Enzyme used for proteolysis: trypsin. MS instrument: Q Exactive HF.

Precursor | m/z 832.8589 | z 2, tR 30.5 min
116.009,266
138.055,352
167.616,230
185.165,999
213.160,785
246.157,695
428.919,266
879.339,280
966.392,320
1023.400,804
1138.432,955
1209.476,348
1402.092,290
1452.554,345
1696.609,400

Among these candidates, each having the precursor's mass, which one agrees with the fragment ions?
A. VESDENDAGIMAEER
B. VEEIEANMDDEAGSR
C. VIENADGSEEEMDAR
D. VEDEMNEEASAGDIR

Option C, VIENADGSEEEMDAR. Match counts for b and y ions: 0 for A, 0 for B, 8 for C and 0 for D.

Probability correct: 0.99
Marked peaks:
185.165 a2
1138.432 y10
1023.400 y9
213.160 b2
246.157 y2
1209.476 y11
1452.554 y13
966.392 y8
879.339 y7